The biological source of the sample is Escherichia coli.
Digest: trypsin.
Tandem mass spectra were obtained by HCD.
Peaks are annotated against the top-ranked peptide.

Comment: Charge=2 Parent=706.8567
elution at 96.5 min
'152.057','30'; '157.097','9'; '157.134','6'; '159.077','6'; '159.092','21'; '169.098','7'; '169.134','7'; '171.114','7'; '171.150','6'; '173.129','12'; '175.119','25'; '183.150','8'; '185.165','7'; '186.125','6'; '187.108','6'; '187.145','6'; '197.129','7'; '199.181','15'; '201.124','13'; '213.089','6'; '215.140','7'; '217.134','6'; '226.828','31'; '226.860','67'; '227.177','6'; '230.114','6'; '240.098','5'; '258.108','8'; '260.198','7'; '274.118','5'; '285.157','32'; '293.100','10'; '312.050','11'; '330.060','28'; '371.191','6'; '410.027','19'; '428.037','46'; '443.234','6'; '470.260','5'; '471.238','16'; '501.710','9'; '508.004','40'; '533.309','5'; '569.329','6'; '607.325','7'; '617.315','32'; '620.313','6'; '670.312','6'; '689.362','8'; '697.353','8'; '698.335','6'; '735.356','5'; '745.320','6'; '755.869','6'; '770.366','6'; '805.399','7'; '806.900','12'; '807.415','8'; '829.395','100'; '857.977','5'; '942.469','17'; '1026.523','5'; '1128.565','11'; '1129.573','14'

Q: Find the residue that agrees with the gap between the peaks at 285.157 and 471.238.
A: A gap of 186.081 fits tryptophan (W), residue mass 186.079.

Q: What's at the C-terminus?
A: That is arginine (R).

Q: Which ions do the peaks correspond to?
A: 829.395 -> y(7), 617.315 -> y(5), 285.157 -> b(3), 175.119 -> y(1), 159.092 -> W immonium, 942.469 -> y(8), 471.238 -> b(4), 1129.573 -> y(9) isotope, 1128.565 -> y(9), 157.097 -> b(2), 698.335 -> precursor-NH3++

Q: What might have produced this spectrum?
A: GVQWIPDWGQAR
Estimated probability: 99%

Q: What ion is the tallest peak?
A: Ion: y(7). m/z: 829.395. Corresponds to the last 7 residues (PDWGQAR), charge 1+.